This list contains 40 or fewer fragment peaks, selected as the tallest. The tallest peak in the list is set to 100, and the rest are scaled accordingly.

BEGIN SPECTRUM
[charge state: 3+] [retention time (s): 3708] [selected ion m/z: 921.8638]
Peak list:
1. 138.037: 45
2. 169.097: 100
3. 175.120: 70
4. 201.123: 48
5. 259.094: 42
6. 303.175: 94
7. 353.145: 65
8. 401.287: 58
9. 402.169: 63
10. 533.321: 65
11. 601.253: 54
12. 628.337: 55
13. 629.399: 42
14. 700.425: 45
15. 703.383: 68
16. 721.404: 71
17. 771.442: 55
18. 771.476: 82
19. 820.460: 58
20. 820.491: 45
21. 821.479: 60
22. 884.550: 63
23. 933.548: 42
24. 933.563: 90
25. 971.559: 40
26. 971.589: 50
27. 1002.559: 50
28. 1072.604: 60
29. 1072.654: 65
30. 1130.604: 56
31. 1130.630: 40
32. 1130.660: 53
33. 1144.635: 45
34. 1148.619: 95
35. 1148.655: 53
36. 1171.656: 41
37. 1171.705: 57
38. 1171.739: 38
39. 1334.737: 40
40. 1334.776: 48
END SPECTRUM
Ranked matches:
1) (+304.21)-LDSTVLSQPAIYVTSLAAVELLR, 99%
Modified residues: an iTRAQ 8-plex tag on the N-terminus
Elemental formula: C118[13C]7H211N30[15N]O38
Monoisotopic mass: 2762.5737 Da
Explained intensity: 55%
Bond coverage: 16 of 22
Residues whose order the peaks leave open: L1-D2, S7-Q8, P9-I11, V19-E20
Explained peaks:
175.12	y1 +R
401.29	y3 +LL
629.40	y5 +VE
700.43	y6 +A
771.48	y7 +A
884.55	y8 +L
971.59	y9 +S
1072.65	y10 +T
1171.71	y11 +V
1334.78	y12 +Y
1072.60	y20^2
533.32	b2 +(+304.21)-LD
721.40	b4 +ST
820.46	b5 +V
933.56	b6 +L
1148.66	b8 +SQ
703.38	b4-H2O
1002.56	b7-H2O
1130.63	b8-H2O
169.10	PA internal
201.12	TV internal

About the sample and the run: Sample source (organism): Arachis hypogaea. Sample details: run type: fraction series; material: shell; extract: high-pH reversed-phase peptide fraction; itraq channels: mixed treatment conditions. Digestion: trypsin. Acquisition was done on TripleTOF 5600.